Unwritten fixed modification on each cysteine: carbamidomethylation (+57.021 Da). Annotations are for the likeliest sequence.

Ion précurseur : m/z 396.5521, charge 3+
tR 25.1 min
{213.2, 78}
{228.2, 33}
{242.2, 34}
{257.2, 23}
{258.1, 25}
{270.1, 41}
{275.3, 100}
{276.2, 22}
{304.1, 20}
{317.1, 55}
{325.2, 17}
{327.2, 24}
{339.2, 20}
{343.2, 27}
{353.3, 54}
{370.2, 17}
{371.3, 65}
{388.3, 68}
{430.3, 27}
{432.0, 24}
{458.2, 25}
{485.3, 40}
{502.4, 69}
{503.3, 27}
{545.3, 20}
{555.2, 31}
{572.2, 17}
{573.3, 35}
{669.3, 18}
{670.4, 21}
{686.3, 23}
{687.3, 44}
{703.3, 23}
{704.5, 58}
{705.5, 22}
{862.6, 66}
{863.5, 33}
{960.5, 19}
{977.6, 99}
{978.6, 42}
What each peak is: 275.3 (y2); 977.6 (y8); 502.4 (y4); 388.3 (y3); 862.6 (y7); 704.5 (y5); 978.6 (y8 isotope); 863.5 (y7 isotope); 503.3 (y4 isotope); 258.1 (y2-NH3); 432.0 (y7 2+); 257.2 (y2-H2O); 686.3 (b6); 705.5 (y5 isotope); 960.5 (y8-NH3)
Sequence: LPDGTW(+15.99)NLKK (good, 90%)
PTMs: oxidation on W6
Elemental formula: C54H86N14O16
Monoisotopic mass: 1186.6346 Da
Precursor error: -0.1 ppm
Share of listed intensity explained: 46%
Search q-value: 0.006
Protein: Dual specificity tyrosine-phosphorylation-regulated kinase 1A (DYRK1A, Q13627)
Organism: Homo sapiens
Measured neutral mass: 1186.634 Da

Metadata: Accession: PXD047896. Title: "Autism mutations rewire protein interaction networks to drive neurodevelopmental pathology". The sample material stems from Homo sapiens. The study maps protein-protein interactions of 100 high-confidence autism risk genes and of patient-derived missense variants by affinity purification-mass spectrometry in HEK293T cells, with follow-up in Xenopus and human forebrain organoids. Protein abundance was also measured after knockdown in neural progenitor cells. Sample details: method: Orbitrap Fusion Lumos, label-free. Digestion of the proteins employed trypsin. The data were collected using HCD fragmentation. Fragment masses are of low resolution, good to about 0.5 m/z.